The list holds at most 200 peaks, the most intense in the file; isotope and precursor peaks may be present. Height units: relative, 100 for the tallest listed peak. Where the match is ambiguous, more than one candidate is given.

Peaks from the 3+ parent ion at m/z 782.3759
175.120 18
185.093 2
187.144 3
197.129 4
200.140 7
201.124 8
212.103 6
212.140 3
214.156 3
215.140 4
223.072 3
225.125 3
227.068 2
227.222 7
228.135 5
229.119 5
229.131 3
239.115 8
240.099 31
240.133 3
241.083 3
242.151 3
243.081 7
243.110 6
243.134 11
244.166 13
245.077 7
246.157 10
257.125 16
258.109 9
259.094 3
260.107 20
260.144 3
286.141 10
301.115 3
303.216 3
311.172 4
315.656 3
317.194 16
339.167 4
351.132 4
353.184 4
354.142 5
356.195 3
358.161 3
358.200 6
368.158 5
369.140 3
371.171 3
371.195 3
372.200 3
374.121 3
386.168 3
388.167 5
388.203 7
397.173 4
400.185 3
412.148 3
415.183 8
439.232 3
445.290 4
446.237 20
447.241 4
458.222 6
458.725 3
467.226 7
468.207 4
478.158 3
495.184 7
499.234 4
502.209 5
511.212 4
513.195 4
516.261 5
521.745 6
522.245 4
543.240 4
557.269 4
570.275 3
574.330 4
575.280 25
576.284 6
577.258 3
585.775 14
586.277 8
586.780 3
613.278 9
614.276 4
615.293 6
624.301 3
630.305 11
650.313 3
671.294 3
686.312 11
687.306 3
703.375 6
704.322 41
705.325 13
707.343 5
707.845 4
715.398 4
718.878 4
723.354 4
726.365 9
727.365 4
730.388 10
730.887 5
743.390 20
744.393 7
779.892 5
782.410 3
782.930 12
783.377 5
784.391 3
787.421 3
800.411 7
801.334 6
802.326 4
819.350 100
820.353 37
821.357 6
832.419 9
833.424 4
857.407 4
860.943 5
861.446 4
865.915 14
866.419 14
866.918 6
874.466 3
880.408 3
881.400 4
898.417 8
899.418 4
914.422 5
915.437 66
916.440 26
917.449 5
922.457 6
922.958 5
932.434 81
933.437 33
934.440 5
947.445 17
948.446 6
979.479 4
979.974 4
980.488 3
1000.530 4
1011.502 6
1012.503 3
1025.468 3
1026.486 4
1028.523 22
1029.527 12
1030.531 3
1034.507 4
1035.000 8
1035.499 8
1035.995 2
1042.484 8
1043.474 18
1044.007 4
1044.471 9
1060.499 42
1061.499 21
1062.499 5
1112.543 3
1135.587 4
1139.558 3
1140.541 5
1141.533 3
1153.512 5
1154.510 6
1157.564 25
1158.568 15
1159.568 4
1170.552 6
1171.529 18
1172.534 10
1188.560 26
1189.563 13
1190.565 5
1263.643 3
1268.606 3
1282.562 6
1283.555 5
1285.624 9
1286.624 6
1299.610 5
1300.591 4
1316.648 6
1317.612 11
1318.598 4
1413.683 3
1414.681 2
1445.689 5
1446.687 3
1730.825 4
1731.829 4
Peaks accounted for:
175.120 y(1)
246.157 y(2)
317.194 y(3)
446.237 y(4)
575.280 y(5)
704.322 y(6)
819.350 y(7)
932.434 y(8)
1060.499 y(9)
1188.560 y(10)
260.144 b(2)
388.203 b(3)
516.261 b(4)
630.305 b(5)
315.656 b(5) 2+
743.390 b(6)
800.411 b(7)
915.437 b(8)
458.222 b(8) 2+
1028.523 b(9)
1157.564 b(10)
1285.624 b(11)
1413.683 b(12)
707.343 b(12) 2+
229.131 y(2)-NH3
557.269 y(5)-H2O
686.312 y(6)-H2O
801.334 y(7)-H2O
802.326 y(7)-NH3
914.422 y(8)-H2O
1042.484 y(9)-H2O
521.745 y(9)-H2O 2+
1170.552 y(10)-H2O
1171.529 y(10)-NH3
585.775 y(10)-H2O 2+
371.171 b(3)-NH3
499.234 b(4)-NH3
613.278 b(5)-NH3
726.365 b(6)-NH3
898.417 b(8)-NH3
1011.502 b(9)-NH3
1139.558 b(10)-H2O
1140.541 b(10)-NH3
570.275 b(10)-H2O 2+
1268.606 b(11)-NH3
715.398 a(6)
1000.530 a(9)
200.140 internal NI-CO
201.124 internal DL-CO
214.156 internal QL-CO
215.140 internal LE-CO
225.125 internal LE-H2O
227.068 internal DE-H2O
228.135 internal NI
229.119 internal DL
240.099 internal EQ-H2O
241.083 internal EE-H2O
242.151 internal QL
243.110 internal QN
243.134 internal LE
245.077 internal DE
257.125 internal QQ
258.109 internal EQ
259.094 internal EE
260.107 internal MQ
286.141 internal IGD
353.184 internal LEQ-H2O
356.195 internal QNI
358.161 internal DLE
368.158 internal EQQ-H2O
371.195 internal LEQ
374.121 internal DEE
386.168 internal EQQ
388.167 internal MQQ
400.185 internal NIGD
415.183 internal GDLE
502.209 internal MQQN
447.241 y(4) M+1
458.725 b(8) 2+ M+1
522.245 y(9)-H2O 2+ M+1
576.284 y(5) M+1
586.277 y(10)-H2O 2+ M+1
586.780 y(10)-H2O 2+ M+2
614.276 b(5)-NH3 M+1
705.325 y(6) M+1
707.845 b(12) 2+ M+1
727.365 b(6)-NH3 M+1
744.393 b(6) M+1
820.353 y(7) M+1
821.357 y(7) M+2
899.418 b(8)-NH3 M+1
916.440 b(8) M+1
917.449 b(8) M+2
933.437 y(8) M+1
934.440 y(8) M+2
1012.503 b(9)-NH3 M+1
1029.527 b(9) M+1
1030.531 b(9) M+2
1061.499 y(9) M+1
1062.499 y(9) M+2
1158.568 b(10) M+1
1159.568 b(10) M+2
1172.534 y(10)-NH3 M+1
1189.563 y(10) M+1
1190.565 y(10) M+2
1286.624 b(11) M+1
1414.681 b(12) M+1
Rank 1: KMQQNIGDLEQQLDEEEAAR
Confidence in the match: 99%
Modifications: none | Formula: C95H157N29O38S | Calculated mass: 2344.0965 Da | Intensity explained: 71% | Taxon: Danio rerio | Order not fixed by the main ion series: K1-M2

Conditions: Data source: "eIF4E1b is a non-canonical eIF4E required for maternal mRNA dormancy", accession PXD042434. Sample organism: Danio rerio. Protease: trypsin. Note that fragmentation was by HCD.